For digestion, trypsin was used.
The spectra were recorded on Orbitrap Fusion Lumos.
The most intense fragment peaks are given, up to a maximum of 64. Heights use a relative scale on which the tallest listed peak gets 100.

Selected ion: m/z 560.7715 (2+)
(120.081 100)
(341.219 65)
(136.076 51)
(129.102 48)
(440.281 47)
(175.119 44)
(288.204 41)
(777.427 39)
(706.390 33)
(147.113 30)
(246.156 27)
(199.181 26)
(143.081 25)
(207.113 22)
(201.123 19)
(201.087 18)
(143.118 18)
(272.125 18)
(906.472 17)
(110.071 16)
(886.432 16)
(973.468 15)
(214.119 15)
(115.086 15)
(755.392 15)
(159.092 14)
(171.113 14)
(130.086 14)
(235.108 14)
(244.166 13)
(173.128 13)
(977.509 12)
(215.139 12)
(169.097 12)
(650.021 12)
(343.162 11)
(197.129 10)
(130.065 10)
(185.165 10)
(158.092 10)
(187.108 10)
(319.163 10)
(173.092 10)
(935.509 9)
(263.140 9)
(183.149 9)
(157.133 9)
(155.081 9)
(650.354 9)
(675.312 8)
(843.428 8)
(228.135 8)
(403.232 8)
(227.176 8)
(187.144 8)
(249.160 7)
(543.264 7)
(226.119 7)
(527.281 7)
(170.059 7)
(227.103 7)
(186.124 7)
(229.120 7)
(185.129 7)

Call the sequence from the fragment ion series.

Precursor m/z 560.7715, charge 2+, neutral mass 1119.528 Da.

Start at 19.018 (water plus a proton) and follow the y series from the C-terminus:
y1 147.113: +128.095 = K
y2 244.166: +97.053 = P
y3 341.219: +97.053 = P
y 527.281: +186.062 = a gap that could be W, or A + D, or E + G
y 755.392: +228.111 = a gap that could be D + L/I, or E + V, or M + P
y 886.432: +131.040 = M
y 973.468: +87.036 = S
From the last y ion to the whole peptide (MH+): 147.07 = F

Putting the steps together: FSM<228.111><186.062>PPK. This is not a full sequence.

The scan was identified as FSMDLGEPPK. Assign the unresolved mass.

DL accounts for the 228.111 gap (calc. 228.111).
GE accounts for the 186.062 gap (calc. 186.064).
Peptide mass: 1119.527 Da (calculated).

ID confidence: 0.99
What each peak is:
120.08,imm. F
341.22,y3
129.10,y1-18
147.11,y1
207.11,a2
886.43,y8
973.47,y9
755.39,y7
130.09,y1-17
235.11,b2
244.17,y2
527.28,y5